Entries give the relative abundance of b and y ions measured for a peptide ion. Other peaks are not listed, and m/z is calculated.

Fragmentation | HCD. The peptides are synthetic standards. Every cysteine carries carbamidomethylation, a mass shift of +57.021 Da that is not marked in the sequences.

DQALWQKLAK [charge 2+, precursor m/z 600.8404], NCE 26
Peak: 147.113, Intensity: 442 y1;
Peak: 218.150, Intensity: 303 y2;
Peak: 244.093, Intensity: 902 b2;
Peak: 315.130, Intensity: 1000 b3;
Peak: 331.234, Intensity: 121 y3;
Peak: 387.237, Intensity: 27 y6^2+;
Peak: 428.214, Intensity: 295 b4;
Peak: 435.727, Intensity: 44 b7^2+;
Peak: 443.779, Intensity: 53 y7^2+;
Peak: 459.329, Intensity: 131 y4;
Peak: 479.298, Intensity: 353 y8^2+;
Peak: 543.327, Intensity: 509 y9^2+;
Peak: 587.388, Intensity: 253 y5;
Peak: 614.293, Intensity: 100 b5;
Peak: 742.352, Intensity: 55 b6;
Peak: 773.467, Intensity: 821 y6;
Peak: 870.447, Intensity: 52 b7;
Peak: 886.551, Intensity: 389 y7;
Peak: 957.588, Intensity: 503 y8;
Peak: 983.531, Intensity: 139 b8;
Peak: 1054.568, Intensity: 188 b9

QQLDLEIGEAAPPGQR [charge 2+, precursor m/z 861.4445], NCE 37
Peak: 175.119, Intensity: 526 y1;
Peak: 457.252, Intensity: 122 y4;
Peak: 554.305, Intensity: 918 y5;
Peak: 625.342, Intensity: 170 y6;
Peak: 696.379, Intensity: 188 y7;
Peak: 882.443, Intensity: 1000 y9;
Peak: 995.527, Intensity: 570 y10;
Peak: 1124.569, Intensity: 450 y11;
Peak: 1237.654, Intensity: 151 y12;
Peak: 1352.680, Intensity: 383 y13;
Peak: 1465.765, Intensity: 193 y14

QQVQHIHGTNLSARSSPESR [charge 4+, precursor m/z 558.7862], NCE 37
Peak: 175.119, Intensity: 99 y1;
Peak: 257.124, Intensity: 34 b2;
Peak: 262.151, Intensity: 536 y2;
Peak: 297.154, Intensity: 21 y8^3+;
Peak: 356.193, Intensity: 40 b3;
Peak: 445.228, Intensity: 40 y8^2+;
Peak: 472.244, Intensity: 18 b13^3+;
Peak: 488.246, Intensity: 59 y4;
Peak: 488.744, Intensity: 103 y9^2+;
Peak: 500.250, Intensity: 354 y14^3+;
Peak: 537.945, Intensity: 41 y15^3+;
Peak: 545.286, Intensity: 82 y10^2+;
Peak: 583.631, Intensity: 106 y16^3+;
Peak: 602.307, Intensity: 178 y11^2+;
Peak: 621.310, Intensity: 115 b5;
Peak: 626.317, Intensity: 23 y17^3+;
Peak: 652.831, Intensity: 158 y12^2+;
Peak: 659.340, Intensity: 85 y18^3+;
Peak: 662.310, Intensity: 131 y6;
Peak: 672.344, Intensity: 105 b12^2+;
Peak: 681.342, Intensity: 969 y13^2+;
Peak: 749.871, Intensity: 1000 y14^2+;
Peak: 806.414, Intensity: 279 y15^2+;
Peak: 874.943, Intensity: 89 y16^2+

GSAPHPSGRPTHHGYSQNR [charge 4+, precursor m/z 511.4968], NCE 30
Peak: 145.061, Intensity: 94 b2;
Peak: 175.119, Intensity: 22 y1;
Peak: 313.151, Intensity: 23 b4;
Peak: 334.162, Intensity: 18 y5^2+;
Peak: 431.202, Intensity: 245 y7^2+;
Peak: 440.550, Intensity: 46 b13^3+;
Peak: 450.210, Intensity: 42 b5;
Peak: 459.557, Intensity: 52 b14^3+;
Peak: 504.252, Intensity: 126 y4;
Peak: 531.926, Intensity: 839 y14^3+;
Peak: 577.612, Intensity: 328 y15^3+;
Peak: 591.792, Intensity: 164 b12^2+;
Peak: 598.781, Intensity: 25 y10^2+;
Peak: 609.963, Intensity: 402 y16^3+;
Peak: 633.642, Intensity: 155 y17^3+;
Peak: 662.653, Intensity: 20 y18^3+;
Peak: 667.316, Intensity: 88 y5;
Peak: 705.343, Intensity: 18 y12^2+;
Peak: 724.337, Intensity: 223 y6;
Peak: 748.859, Intensity: 51 y13^2+;
Peak: 797.385, Intensity: 1000 y14^2+;
Peak: 865.915, Intensity: 24 y15^2+

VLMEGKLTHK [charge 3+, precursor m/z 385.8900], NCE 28
Peak: 147.113, Intensity: 885 y1;
Peak: 213.160, Intensity: 212 b2;
Peak: 284.172, Intensity: 147 y2;
Peak: 342.214, Intensity: 62 y6^2+;
Peak: 385.219, Intensity: 199 y3;
Peak: 406.735, Intensity: 194 y7^2+;
Peak: 472.255, Intensity: 1000 y8^2+;
Peak: 473.243, Intensity: 157 b4;
Peak: 498.303, Intensity: 155 y4;
Peak: 528.797, Intensity: 675 y9^2+;
Peak: 683.420, Intensity: 599 y6;
Peak: 812.462, Intensity: 639 y7;
Peak: 943.503, Intensity: 132 y8